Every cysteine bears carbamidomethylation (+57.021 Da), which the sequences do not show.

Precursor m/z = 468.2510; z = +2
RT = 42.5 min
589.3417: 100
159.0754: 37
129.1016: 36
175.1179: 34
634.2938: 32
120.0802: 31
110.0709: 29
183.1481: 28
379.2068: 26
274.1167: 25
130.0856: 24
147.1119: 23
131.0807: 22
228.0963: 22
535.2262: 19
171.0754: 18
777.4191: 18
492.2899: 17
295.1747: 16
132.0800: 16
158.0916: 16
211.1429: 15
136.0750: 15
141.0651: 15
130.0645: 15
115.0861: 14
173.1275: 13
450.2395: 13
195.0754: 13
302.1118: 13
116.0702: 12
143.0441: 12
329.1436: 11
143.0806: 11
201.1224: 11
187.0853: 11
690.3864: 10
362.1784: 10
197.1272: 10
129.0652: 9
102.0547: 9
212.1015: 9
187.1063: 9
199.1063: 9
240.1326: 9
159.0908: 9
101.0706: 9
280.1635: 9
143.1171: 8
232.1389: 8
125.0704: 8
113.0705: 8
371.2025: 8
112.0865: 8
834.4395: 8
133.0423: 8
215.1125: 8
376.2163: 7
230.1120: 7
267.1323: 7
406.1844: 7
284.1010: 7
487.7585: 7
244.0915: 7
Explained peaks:
112.0865 R-NH3 immonium
120.0802 F immonium
131.0807 a2
141.0651 b2-H2O
158.0916 y1-NH3
159.0754 b2
175.1179 y1
183.1481 internal-PI-CO
199.1063 internal-TP
211.1429 internal-PI
215.1125 y2-NH3
228.0963 b3-H2O
232.1389 y2
295.1747 y5 2+
329.1436 b4-H2O
362.1784 y3-NH3
379.2068 y3
492.2899 y4
589.3417 y5
690.3864 y6
777.4191 y7
834.4395 y8
Suggested sequence: TGSTPIFGR (prob. 0.99)
Elemental formula: C41H66N12O13; Error: +0.2 ppm; Explained intensity: 46%; Bond coverage: 8 of 8; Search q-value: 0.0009; Precursor neutral mass: 934.487 Da

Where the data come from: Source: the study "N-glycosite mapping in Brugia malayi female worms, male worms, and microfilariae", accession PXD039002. The sample material stems from Brugia malayi. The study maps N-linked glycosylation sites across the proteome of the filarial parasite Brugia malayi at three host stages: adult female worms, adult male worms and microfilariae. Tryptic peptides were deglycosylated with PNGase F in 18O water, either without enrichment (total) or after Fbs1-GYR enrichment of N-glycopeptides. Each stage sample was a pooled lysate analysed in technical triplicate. Conditions of this sample: material: microfilariae; time: microfilariae; treatment: PNGase F deglycosylation in 18O water; extract: total tryptic peptides (no enrichment). Protease used: trypsin. Note that the data were acquired on Q Exactive with HCD fragmentation.